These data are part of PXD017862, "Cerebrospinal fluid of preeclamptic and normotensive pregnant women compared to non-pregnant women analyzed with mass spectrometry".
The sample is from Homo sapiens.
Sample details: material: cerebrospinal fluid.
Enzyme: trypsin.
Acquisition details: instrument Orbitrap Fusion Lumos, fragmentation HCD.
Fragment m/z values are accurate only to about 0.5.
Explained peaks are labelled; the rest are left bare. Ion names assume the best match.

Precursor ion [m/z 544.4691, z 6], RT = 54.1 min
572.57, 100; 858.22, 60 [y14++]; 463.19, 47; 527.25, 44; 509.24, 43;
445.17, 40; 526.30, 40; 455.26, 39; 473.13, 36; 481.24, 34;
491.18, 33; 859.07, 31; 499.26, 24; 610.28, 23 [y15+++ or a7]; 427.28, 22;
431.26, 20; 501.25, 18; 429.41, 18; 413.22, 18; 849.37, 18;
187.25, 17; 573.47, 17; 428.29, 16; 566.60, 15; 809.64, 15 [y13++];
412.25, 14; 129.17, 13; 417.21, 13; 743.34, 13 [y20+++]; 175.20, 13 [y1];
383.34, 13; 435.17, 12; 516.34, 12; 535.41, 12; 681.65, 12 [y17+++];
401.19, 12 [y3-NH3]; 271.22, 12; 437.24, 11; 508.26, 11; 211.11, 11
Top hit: IAGDAPLQGVLGGALTIPCHVHYLRPPPSRR, fairly high
Modified residues: none
Theoretical neutral mass: 3260.7717 Da
Mass error: -0.2 ppm
Explained intensity: 15%
Cleavages seen: 5 of 30
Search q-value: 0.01
Observed mass: 3260.771 Da